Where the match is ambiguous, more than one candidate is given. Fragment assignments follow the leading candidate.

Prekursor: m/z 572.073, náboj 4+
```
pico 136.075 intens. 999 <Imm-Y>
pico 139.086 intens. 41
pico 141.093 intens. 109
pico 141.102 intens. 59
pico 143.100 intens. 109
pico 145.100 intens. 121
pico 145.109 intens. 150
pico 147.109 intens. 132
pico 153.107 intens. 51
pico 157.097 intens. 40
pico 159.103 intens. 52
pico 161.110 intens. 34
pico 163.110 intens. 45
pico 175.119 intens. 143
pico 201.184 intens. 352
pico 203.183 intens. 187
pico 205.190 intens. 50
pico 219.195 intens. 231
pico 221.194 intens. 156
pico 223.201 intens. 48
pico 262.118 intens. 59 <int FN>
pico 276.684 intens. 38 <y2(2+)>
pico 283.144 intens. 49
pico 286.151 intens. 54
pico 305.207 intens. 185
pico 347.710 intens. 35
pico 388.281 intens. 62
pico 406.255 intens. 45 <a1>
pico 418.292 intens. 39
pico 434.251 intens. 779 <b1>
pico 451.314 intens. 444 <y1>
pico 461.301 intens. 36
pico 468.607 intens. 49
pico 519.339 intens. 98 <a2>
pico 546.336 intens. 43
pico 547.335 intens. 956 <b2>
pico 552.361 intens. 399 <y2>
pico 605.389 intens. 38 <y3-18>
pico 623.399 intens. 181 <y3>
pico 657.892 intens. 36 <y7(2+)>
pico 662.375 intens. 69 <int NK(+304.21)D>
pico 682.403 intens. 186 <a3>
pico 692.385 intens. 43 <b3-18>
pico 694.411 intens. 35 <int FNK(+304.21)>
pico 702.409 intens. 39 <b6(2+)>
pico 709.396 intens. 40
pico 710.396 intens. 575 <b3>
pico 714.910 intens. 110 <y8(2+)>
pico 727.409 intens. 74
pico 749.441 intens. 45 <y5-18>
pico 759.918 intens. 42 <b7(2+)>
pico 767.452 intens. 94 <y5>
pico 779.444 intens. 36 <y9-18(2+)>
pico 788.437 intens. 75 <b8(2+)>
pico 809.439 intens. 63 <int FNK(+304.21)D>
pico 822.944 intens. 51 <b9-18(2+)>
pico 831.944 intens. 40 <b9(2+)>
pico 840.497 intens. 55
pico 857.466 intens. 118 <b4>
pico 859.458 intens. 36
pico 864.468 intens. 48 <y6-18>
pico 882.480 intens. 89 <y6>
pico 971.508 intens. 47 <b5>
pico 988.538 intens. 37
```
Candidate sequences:
* (+304.21)-ELYFNK(+304.21)DGSATK(+304.21)	90%
Chemical formula: C82[13C]21H165N24[15N]3O30
Matched intensity: 67%
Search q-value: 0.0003
Neutral mass: 2284.263 Da

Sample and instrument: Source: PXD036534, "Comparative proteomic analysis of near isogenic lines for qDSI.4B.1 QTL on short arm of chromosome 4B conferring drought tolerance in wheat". Source species: Triticum aestivum. Sample details: strain: near-isogenic line pair qDSI.4B.1-8; material: flag leaf; time: 7 days after anthesis; fraction: 8. Enzyme: trypsin. The instrument was Q Exactive HF.